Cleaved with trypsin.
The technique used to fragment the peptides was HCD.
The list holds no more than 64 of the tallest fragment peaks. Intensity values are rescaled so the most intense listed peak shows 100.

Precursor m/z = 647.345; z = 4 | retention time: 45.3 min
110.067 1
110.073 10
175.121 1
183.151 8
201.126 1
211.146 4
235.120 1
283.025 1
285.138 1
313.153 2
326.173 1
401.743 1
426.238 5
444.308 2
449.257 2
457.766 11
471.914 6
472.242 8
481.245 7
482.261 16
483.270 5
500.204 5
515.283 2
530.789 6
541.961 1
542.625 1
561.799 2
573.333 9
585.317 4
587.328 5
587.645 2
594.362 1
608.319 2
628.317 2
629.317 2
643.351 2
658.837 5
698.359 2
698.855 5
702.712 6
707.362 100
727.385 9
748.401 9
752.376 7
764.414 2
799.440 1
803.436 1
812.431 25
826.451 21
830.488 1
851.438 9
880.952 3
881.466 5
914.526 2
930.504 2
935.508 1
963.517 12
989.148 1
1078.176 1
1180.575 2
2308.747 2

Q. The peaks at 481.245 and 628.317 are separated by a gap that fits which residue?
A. They sit 147.072 apart, and that matches phenylalanine (F) (residue mass 147.068).

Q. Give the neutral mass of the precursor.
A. 2585.351 Da, calculated as (m/z − 1.00728) × 4.

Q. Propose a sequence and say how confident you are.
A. {"(ac)-TSIHFVVHPLPGTEDQLNDRLR": "firm"}

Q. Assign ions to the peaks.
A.
- immonium H, 110.073
- y1+, 175.121
- internal PL-CO, 183.151
- internal SI, 201.126
- internal PL, 211.146
- internal HP, 235.120
- internal HF, 285.138
- b3-H2O+, 326.173
- y3+, 444.308
- y7-NH3++, 449.257
- y7++, 457.766
- y12+++, 471.914
- b4+, 481.245
- b8++, 482.261
- internal PGTED, 500.204
- y8++, 515.283
- b9++, 530.789
- y14+++, 541.961
- b10++, 587.328
- y15+++, 587.645
- b5+, 628.317
- y11++, 658.837
- y12-H2O++, 698.359
- y12-NH3++, 698.855
- y18+++, 702.712
- y12++, 707.362
- b6+, 727.385
- y19+++, 748.401
- y14-H2O++, 803.436
- y14++, 812.431
- b7+, 826.451
- y15++, 880.952
- y7+, 914.526
- y16++, 930.504
- b8+, 963.517

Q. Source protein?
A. E3 ubiquitin-protein ligase UBR5 (UBR5, O95071), residues 2 to 23.

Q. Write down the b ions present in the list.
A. b4, b5, b6, b7, b8, b9 and b10.